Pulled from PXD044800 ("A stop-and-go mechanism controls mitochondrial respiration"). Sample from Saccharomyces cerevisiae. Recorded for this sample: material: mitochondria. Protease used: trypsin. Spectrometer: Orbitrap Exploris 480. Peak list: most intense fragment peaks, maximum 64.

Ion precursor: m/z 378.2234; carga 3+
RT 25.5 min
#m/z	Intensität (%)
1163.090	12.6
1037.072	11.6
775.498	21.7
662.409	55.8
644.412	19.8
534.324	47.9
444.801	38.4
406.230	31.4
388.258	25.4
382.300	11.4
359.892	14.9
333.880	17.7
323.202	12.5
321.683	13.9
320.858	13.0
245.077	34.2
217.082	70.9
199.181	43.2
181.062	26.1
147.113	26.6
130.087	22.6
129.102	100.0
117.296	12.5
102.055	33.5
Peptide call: DEIIKKTGTK [confident, 99%]
Mods: none
Molecular formula: C49H89N13O17
Calculated monoisotopic mass: 1131.6499 Da
Backbone bonds with an ion: 6 of 9
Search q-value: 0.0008
From protein: Dihydrolipoyllysine-residue succinyltransferase component of 2-oxoglutarate dehydrogenase complex, mitochondrial (KGD2, P19262)
Organism: Saccharomyces cerevisiae
Order not fixed by the main ion series: D1-E2, T7-T9
Ions assigned: imm(E) 102.06; y1-H2O 129.10; y1-NH3 130.09; y1 147.11; a2 217.08; b2 245.08; y6-NH3^2 323.20; y7^2 388.26; y4 406.23; y8^2 444.80; y5 534.32; y6-H2O 644.41; y6 662.41; y7 775.50